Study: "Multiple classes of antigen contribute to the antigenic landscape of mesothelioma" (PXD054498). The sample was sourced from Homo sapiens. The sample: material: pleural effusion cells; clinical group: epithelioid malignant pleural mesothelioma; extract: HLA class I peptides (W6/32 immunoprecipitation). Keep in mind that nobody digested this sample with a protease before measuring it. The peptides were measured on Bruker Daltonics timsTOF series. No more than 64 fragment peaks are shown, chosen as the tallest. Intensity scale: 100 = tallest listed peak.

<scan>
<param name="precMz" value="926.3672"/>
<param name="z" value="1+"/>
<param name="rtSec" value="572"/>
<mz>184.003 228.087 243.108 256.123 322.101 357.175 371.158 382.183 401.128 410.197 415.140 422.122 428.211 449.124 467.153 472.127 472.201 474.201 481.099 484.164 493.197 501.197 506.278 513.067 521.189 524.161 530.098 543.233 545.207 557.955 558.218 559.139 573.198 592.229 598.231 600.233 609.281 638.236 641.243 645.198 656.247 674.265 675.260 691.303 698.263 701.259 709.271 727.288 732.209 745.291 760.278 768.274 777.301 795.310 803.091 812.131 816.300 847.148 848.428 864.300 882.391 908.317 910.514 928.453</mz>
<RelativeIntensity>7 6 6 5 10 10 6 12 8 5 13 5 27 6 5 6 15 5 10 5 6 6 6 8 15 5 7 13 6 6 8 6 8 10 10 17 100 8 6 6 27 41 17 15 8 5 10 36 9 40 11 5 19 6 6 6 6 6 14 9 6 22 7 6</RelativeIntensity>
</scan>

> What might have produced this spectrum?
DSDPTGTAY (0.99)

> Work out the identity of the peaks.
m/z 256.123: internal PTG
m/z 357.175: internal PTGT
m/z 371.158: internal DPTG
m/z 415.140: b4
m/z 428.211: internal PTGTA
m/z 609.281: y6
m/z 656.247: b7-H2O
m/z 674.265: b7
m/z 675.260: b7 isotope
m/z 727.288: b8-H2O
m/z 745.291: b8

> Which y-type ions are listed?
y6.